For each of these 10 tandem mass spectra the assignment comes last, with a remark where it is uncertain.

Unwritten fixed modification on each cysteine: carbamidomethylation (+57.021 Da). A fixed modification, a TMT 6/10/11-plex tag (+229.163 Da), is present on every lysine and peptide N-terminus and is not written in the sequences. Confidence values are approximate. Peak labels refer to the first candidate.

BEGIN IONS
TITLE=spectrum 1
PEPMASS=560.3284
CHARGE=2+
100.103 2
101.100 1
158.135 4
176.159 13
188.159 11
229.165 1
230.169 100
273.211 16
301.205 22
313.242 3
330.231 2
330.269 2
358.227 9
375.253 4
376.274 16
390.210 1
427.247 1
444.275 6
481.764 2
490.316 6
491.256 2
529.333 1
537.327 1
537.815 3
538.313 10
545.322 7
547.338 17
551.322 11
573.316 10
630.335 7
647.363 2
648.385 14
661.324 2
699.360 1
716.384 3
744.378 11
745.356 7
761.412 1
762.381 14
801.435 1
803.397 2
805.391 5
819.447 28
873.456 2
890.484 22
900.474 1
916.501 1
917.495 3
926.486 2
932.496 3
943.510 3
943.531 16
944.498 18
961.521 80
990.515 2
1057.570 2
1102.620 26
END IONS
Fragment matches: y1 (376.27) | y2 (490.32) | y3 (547.34) | y4 (648.39) | y6 (819.45) | b1 (301.21) | b2 (358.23) | b4 (573.32) | b5 (630.34) | b6 (744.38) | y6-H2O (801.44) | a1 (273.21) | a2 (330.23) | a3 (444.28) | a4 (545.32) | a6 (716.38) | precursor-H2O²⁺ (551.32) | tag ion (230.17)
Proposed peptides:
* AGNTGNK, fairly confident, 95%
Mass error: -2.4 ppm | Backbone bonds with an ion: 6 of 6

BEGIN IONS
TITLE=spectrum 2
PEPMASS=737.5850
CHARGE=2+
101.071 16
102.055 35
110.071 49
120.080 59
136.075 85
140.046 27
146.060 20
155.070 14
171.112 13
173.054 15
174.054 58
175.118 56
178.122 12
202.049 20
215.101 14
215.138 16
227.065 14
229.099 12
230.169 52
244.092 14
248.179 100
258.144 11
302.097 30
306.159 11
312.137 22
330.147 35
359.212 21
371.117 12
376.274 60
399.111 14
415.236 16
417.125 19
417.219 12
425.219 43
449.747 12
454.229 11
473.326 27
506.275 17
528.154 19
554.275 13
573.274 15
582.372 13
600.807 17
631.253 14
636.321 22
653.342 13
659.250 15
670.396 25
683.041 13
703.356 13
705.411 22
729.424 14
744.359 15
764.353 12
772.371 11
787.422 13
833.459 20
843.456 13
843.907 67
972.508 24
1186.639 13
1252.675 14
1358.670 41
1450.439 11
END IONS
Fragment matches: none
Proposed peptides: unknown

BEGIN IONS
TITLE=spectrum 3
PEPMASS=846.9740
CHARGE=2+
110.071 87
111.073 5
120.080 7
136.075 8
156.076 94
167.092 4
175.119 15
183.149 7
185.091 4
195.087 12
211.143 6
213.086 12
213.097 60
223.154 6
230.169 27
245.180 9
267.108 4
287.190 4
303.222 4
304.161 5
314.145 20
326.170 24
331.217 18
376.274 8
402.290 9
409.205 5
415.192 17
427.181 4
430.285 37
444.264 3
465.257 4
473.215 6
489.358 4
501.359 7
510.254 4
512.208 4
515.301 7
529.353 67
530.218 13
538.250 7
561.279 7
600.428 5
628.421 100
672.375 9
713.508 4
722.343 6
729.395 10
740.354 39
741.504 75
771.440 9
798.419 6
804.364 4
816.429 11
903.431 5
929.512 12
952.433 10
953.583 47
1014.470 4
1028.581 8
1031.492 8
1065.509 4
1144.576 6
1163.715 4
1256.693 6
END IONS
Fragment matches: none
Proposed peptides: unassigned

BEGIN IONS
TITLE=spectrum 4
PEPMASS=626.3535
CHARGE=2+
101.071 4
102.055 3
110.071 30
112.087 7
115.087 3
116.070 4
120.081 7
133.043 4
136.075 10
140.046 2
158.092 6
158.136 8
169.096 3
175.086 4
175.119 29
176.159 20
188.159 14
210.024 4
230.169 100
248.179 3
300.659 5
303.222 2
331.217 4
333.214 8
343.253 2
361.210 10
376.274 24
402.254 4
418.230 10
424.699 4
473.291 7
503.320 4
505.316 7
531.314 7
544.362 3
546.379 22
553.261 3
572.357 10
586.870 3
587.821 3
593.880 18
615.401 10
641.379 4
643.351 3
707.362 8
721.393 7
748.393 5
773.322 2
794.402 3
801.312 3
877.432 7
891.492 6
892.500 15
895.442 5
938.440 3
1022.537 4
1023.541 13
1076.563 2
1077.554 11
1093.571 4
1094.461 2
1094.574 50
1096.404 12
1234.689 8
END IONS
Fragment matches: y1 (376.27) | y2 (505.32) | y4 (721.39) | y6 (891.49) | b1 (361.21) | b2 (418.23) | b3 (531.31) | a1 (333.21) | a3 (503.32) | immonium E (102.06) | tag ion (230.17)
Proposed peptides:
* MGLSEEK, leaning, 70%

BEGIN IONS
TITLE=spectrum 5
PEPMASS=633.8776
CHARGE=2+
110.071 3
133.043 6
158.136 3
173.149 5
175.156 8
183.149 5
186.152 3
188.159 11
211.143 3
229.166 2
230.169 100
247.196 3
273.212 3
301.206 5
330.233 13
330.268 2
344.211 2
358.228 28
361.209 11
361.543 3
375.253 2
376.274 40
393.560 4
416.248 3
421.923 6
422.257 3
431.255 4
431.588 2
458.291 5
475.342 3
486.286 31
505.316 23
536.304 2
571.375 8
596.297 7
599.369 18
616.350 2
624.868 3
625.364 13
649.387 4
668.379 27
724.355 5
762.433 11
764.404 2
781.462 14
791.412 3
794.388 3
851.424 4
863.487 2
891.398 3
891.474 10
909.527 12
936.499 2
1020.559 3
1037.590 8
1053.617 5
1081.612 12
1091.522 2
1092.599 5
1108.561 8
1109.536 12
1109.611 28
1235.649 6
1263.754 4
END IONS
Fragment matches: none
Proposed peptides: unassigned

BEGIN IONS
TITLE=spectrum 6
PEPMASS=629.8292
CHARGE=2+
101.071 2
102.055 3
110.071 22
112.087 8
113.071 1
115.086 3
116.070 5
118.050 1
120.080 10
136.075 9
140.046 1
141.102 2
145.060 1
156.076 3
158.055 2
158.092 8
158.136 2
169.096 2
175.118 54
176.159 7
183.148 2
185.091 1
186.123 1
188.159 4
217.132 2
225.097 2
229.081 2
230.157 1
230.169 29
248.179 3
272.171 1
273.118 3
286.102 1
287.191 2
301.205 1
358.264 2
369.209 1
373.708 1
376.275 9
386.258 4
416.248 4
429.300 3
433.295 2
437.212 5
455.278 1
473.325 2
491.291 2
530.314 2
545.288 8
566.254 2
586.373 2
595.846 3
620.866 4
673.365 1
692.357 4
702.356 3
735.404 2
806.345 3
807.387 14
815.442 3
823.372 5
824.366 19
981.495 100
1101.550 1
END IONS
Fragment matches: none
Proposed peptides: no confident match

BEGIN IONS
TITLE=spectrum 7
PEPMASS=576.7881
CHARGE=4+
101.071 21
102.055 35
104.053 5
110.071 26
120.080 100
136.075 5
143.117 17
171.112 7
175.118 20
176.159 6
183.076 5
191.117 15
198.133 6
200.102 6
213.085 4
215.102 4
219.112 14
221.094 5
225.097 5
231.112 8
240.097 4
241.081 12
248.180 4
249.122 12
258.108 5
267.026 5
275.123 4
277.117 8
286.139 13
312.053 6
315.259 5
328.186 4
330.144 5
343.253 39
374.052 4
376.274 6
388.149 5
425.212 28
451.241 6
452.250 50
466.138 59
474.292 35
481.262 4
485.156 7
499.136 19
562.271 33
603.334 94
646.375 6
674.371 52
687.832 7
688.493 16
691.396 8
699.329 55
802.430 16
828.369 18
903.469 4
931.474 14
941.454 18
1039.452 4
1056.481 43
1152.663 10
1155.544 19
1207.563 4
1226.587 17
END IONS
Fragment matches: y1 (175.12) | y3 (425.21) | y4 (562.27) | y5 (699.33) | y6 (828.37) | y7 (941.45) | y8 (1056.48) | y9 (1155.54) | y10 (1226.59) | b1 (343.25) | b2 (474.29) | b3 (603.33) | b4 (674.37) | b5 (802.43) | b6 (931.47) | y8-NH3 (1039.45) | a1 (315.26) | a4 (646.38) | int. AV-CO (143.12) | int. AV (171.11) | int. FA-CO (191.12) | int. AQ (200.10) | int. VD (215.10) | int. FA (219.11) | int. HS (225.10) | int. QE-H2O (240.10) | int. EF-CO (249.12) | int. QE (258.11) | int. HH (275.12) | int. EF (277.12) | int. AVD (286.14) | int. VDL (328.19) | immonium Q (101.07) | immonium E (102.06) | immonium M (104.05) | immonium H (110.07) | immonium F (120.08) | immonium Y (136.08)
Proposed peptides:
* LMEAQEFAVDLEHHSYR, confident, 99%
Mass error: +1.1 ppm | Backbone bonds with an ion: 15 of 16

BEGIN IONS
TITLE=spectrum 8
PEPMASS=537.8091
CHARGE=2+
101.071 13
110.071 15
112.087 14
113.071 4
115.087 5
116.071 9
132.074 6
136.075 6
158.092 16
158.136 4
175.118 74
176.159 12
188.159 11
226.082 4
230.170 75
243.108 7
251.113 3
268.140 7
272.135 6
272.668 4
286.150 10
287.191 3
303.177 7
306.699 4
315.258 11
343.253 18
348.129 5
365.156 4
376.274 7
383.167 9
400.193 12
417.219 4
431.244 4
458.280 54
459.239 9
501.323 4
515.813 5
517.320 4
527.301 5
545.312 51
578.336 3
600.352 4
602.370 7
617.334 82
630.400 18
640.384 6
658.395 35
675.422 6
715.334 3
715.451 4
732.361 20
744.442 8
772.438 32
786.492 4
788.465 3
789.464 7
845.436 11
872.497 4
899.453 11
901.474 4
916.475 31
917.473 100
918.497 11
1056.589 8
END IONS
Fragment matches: y1 (175.12) | y2 (303.18) | y3 (417.22) | y5 (617.33) | y6 (732.36) | b1 (343.25) | b2 (458.28) | b3 (545.31) | b4 (658.40) | b5 (772.44) | y1-NH3 (158.09) | y2-NH3 (286.15) | y3-NH3 (400.19) | y6-NH3 (715.33) | b3-H2O (527.30) | b4-H2O (640.38) | a1 (315.26) | a3 (517.32) | a4 (630.40) | a5 (744.44) | int. NQ (243.11) | immonium Q (101.07) | immonium R-NH3 (112.09) | tag ion (230.17)
Proposed peptides:
* LDSLNQR, fairly confident, 90%
Mass error: +0.4 ppm | Backbone bonds with an ion: 6 of 6

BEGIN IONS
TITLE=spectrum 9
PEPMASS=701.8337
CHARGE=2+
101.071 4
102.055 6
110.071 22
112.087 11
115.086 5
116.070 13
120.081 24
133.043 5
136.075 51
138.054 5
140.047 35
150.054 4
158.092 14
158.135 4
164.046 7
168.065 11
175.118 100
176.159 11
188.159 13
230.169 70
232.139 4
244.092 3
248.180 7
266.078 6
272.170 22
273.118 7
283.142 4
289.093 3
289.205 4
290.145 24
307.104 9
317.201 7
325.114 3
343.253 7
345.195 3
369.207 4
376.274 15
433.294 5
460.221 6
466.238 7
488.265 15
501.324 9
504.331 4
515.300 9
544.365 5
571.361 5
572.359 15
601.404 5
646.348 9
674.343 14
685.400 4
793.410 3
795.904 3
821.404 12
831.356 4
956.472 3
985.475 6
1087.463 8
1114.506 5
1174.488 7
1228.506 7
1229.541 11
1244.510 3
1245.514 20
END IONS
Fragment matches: y1 (175.12) | y2 (290.15) | b1 (317.20) | b3 (488.27) | b4 (674.34) | b5 (821.40) | y1-NH3 (158.09) | y2-NH3 (273.12) | a1 (289.21) | a4 (646.35) | immonium E (102.06) | immonium R-NH3 (112.09) | immonium F (120.08) | immonium Y (136.08) | tag ion (230.17)
Proposed peptides:
* SGNWFYEDR, fairly confident, 85%
Mass error: +0.9 ppm | Backbone bonds with an ion: 6 of 8

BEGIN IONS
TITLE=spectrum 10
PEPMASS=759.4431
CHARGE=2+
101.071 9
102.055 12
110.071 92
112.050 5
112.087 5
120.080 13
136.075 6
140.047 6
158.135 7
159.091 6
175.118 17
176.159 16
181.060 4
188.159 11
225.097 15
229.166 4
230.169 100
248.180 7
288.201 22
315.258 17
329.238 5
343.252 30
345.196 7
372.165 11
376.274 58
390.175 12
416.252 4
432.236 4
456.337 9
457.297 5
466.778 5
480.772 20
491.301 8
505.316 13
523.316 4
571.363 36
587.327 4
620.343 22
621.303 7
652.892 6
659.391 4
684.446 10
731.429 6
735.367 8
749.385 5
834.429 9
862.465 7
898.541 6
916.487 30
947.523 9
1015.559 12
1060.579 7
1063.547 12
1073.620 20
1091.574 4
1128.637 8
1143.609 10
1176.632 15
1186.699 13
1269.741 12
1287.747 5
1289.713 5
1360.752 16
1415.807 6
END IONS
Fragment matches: none
Proposed peptides: no reliable match

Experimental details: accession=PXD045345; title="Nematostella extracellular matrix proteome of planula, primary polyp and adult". The sample comes from Nematostella vectensis. Proteins were cut into peptides with trypsin. The spectra were recorded on Q Exactive.